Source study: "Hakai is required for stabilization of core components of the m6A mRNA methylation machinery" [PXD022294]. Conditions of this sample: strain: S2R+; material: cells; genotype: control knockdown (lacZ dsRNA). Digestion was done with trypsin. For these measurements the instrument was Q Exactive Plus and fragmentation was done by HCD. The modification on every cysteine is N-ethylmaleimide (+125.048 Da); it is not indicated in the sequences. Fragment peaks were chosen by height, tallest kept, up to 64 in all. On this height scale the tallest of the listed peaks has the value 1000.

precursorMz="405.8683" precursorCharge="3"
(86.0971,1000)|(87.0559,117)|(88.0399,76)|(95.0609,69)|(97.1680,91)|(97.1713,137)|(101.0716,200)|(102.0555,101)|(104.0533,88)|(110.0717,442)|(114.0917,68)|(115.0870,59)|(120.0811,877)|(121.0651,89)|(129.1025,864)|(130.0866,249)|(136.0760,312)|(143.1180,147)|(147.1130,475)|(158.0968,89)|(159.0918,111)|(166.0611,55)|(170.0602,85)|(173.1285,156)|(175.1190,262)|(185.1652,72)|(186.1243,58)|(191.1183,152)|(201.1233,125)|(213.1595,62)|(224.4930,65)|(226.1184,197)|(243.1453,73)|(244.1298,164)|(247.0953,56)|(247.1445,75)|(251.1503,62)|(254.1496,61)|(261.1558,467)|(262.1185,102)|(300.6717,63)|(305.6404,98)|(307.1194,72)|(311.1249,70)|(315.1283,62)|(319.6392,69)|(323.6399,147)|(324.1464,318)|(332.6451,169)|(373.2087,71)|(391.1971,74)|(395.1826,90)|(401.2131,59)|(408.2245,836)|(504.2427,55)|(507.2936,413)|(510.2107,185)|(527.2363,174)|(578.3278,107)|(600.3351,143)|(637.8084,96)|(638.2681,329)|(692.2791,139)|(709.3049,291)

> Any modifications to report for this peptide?
No reportable modification.

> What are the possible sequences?
WHADQAVFNK
Estimated confidence: secure, 99%

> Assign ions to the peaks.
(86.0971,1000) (unknown)|(87.0559,117) (imm N)|(88.0399,76) (imm D)|(95.0609,69) (unknown)|(97.1680,91) (unknown)|(97.1713,137) (unknown)|(101.0716,200) (imm Q)|(102.0555,101) (unknown)|(104.0533,88) (unknown)|(110.0717,442) (imm H)|(114.0917,68) (unknown)|(115.0870,59) (unknown)|(120.0811,877) (imm F)|(121.0651,89) (unknown)|(129.1025,864) (y1-H2O)|(130.0866,249) (y1-NH3)|(136.0760,312) (unknown)|(143.1180,147) (unknown)|(147.1130,475) (y1)|(158.0968,89) (unknown)|(159.0918,111) (imm W)|(166.0611,55) (unknown)|(170.0602,85) (unknown)|(173.1285,156) (unknown)|(175.1190,262) (unknown)|(185.1652,72) (unknown)|(186.1243,58) (unknown)|(191.1183,152) (unknown)|(201.1233,125) (unknown)|(213.1595,62) (unknown)|(224.4930,65) (unknown)|(226.1184,197) (unknown)|(243.1453,73) (y2-H2O)|(244.1298,164) (y2-NH3)|(247.0953,56) (unknown)|(247.1445,75) (VF internal)|(251.1503,62) (unknown)|(254.1496,61) (y4++)|(261.1558,467) (y2)|(262.1185,102) (FN internal)|(300.6717,63) (unknown)|(305.6404,98) (unknown)|(307.1194,72) (unknown)|(311.1249,70) (b5-NH3++)|(315.1283,62) (ADQ internal)|(319.6392,69) (b5++)|(323.6399,147) (unknown)|(324.1464,318) (b2)|(332.6451,169) (unknown)|(373.2087,71) (unknown)|(391.1971,74) (y3-NH3)|(395.1826,90) (b3)|(401.2131,59) (unknown)|(408.2245,836) (y3)|(504.2427,55) (unknown)|(507.2936,413) (y4)|(510.2107,185) (b4)|(527.2363,174) (unknown)|(578.3278,107) (y5)|(600.3351,143) (unknown)|(637.8084,96) (unknown)|(638.2681,329) (b5)|(692.2791,139) (b6-NH3)|(709.3049,291) (b6)